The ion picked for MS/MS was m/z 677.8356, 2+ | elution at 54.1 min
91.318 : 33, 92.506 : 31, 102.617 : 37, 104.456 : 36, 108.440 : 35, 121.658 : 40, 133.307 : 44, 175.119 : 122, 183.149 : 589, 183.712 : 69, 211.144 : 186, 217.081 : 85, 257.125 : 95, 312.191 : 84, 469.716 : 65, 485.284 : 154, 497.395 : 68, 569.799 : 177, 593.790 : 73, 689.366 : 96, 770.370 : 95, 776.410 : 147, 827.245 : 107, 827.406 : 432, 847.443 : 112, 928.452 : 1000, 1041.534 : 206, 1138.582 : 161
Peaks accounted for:
175.119: y1
770.370: y6
827.406: y7
928.452: y8
1041.534: y9
1138.582: y10
569.799: y10++
217.081: b2
183.149: internal PI-CO
211.144: internal PI
312.191: internal PIT
Sequence: TDPITGETFAFR
ID confidence: 0.99
Modifications: none | Formula: C61H91N15O20 | Mass error: +0.1 ppm | Neutral mass: 1353.657 Da | Residues whose order the peaks leave open: T1-D2, E7-F11

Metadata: The sample was taken from Arabidopsis thaliana. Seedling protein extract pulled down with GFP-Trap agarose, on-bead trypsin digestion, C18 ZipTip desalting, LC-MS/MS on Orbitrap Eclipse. Sample details: material: seedlings; time: 1 week old; genotype: wild type; treatment: GFP-Trap pull-down; extract: GFP-Trap immunoprecipitate, on-bead digest. Proteins were subjected to digestion with trypsin. For these measurements the instrument was Orbitrap Eclipse and fragmentation was done by HCD.